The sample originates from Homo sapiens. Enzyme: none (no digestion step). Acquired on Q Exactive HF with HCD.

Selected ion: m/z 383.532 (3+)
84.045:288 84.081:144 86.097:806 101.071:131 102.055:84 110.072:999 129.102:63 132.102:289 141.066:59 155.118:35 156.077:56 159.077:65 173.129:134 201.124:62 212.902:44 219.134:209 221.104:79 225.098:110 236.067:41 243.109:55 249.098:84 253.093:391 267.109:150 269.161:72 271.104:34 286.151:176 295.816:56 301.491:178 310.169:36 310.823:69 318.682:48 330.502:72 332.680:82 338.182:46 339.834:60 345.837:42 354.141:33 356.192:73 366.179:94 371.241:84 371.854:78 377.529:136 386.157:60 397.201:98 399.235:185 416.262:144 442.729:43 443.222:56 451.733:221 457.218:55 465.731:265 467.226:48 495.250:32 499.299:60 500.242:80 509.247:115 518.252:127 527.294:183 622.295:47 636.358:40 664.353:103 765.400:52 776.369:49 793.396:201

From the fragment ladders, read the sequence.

Precursor (3+) at m/z 383.532: neutral mass 1147.574 Da.

y ions in order from the C-terminus, measured from water plus a proton (19.018):
y1 132.102: +113.084 = L/I
y2 219.134: +87.032 = S
y3 356.192: +137.058 = H
y5 622.295: +266.103 = a gap that may be E + H (this step gives no order)
Difference between MH+ and the last y ion: 526.29 = a stretch of undetermined residues

b-ion series, N-terminus onward, starting at 1.007 (a proton):
b2 286.151: +285.144 = a gap that may be E + R, or V + W (this step gives no order)
b3 399.235: +113.084 = L/I
b4 527.294: +128.059 = Q
b5 664.353: +137.059 = H
b6 793.396: +129.043 = E
Going from the last b ion to the whole peptide (MH+ minus water): 337.17 = a stretch of undetermined residues

These singly charged ions give only part of the sequence: (285.144 Da)LQHEHSL. Each L may be isoleucine.

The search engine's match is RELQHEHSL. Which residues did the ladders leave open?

RE accounts for the 285.144 gap (calc. 285.144).
The whole peptide comes to 1147.573 Da, against 1147.574 measured.

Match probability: 99%
Assignments:
immonium E-18	84.05
immonium L/I	86.10
immonium Q	101.07
immonium E	102.06
immonium H	110.07
y1	132.10
y2-18	201.12
y2	219.13
int(HS)	225.10
int(HE-18)	249.10
int(HE)	267.11
b2	286.15
b5^2	332.68
y3-18	338.18
int(EHS)	354.14
y3	356.19
a3	371.24
p-18^3	377.53
b6^2	397.20
b3	399.24
b7-17^2	457.22
b7^2	465.73
y4-18	467.23
a4	499.30
b8-18^2	500.24
b8^2	509.25
b4	527.29
y5	622.30
a5	636.36
b5	664.35
a6	765.40
b6-17	776.37
b6	793.40